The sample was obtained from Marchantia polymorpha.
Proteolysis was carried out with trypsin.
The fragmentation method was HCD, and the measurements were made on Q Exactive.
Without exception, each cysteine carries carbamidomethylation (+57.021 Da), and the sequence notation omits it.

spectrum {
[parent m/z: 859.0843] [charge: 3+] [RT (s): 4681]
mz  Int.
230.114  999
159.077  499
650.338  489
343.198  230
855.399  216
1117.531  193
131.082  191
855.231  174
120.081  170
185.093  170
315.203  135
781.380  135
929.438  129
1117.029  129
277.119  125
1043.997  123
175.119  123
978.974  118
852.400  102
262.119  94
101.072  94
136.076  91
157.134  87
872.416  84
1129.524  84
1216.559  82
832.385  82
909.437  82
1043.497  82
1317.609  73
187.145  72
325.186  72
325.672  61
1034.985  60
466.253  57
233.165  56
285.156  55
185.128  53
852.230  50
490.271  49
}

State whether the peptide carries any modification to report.
No modifications to list.

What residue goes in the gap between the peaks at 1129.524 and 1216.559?
The gap equals 87.035 and corresponds to serine (S), which has a residue mass of 87.032.

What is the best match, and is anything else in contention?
{"SAALFEVNGLQQTSGYQMPSGPHR": 0.99}

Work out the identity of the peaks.
101.072: Q immonium
120.081: F immonium
131.082: a2
136.076: Y immonium
157.134: internal AL-28
159.077: b2
175.119: y1
185.093: internal PS
185.128: internal AL
230.114: b3
277.119: internal FE
285.156: internal NGL
315.203: a4
325.186: b4-18
325.672: y6^2+
343.198: b4
466.253: y4
490.271: b5
650.338: y6
781.380: y7
872.416: y16^2+
909.437: y8
929.438: y17^2+
978.974: y18^2+
1034.985: y19-17^2+
1043.497: y19^2+
1043.997: y19^2+ 13C
1117.029: y20^2+
1117.531: y20^2+ 13C
1129.524: y10
1216.559: y11
1317.609: y12

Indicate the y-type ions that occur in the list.
y1, y4, y6, y7, y8, y10, y11, y12, y16, y17, y18, y19 and y20.